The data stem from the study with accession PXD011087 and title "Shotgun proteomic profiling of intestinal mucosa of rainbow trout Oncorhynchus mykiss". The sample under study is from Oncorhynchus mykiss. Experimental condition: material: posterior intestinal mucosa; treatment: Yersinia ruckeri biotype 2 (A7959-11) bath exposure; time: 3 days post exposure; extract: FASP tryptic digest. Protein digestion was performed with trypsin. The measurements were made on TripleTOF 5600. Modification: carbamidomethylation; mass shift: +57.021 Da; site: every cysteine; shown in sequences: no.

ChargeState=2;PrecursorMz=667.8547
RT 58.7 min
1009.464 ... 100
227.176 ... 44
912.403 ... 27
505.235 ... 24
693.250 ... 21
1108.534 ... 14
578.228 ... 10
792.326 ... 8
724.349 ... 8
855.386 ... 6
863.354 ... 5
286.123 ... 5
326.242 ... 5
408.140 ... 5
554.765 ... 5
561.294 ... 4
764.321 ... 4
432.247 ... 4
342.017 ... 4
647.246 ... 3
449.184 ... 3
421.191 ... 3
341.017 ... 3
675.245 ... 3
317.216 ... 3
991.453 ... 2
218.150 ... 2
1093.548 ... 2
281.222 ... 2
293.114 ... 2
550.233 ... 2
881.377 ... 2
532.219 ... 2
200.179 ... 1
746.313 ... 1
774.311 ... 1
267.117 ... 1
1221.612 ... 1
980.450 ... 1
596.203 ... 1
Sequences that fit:
* ILVPGMYEDVAK | high, 99%
Modified residues: none; Calculated monoisotopic mass: 1333.6952 Da; Precursor error: -0.2 ppm; Intensity explained: 85%; Protein match: Cytosolic non-specific dipeptidase (LOC110496332, A0A8C7VUS7); Species: Oncorhynchus mykiss; Neutral mass: 1333.695 Da; Residues whose order the peaks leave open: A11-K12
Peaks accounted for: 218.150 is y2; 227.176 is b2; 286.123 is internal-PGM; 293.114 is internal-YE; 317.216 is y3; 326.242 is b3; 408.140 is internal-YED; 432.247 is y4; 449.184 is internal-PGMY; 505.235 is y9(2+); 554.765 is y10(2+); 561.294 is y5; 578.228 is internal-PGMYE; 693.250 is internal-PGMYED; 724.349 is y6; 855.386 is y7; 912.403 is y8; 991.453 is y9-H2O; 1009.464 is y9; 1108.534 is y10; 1221.612 is y11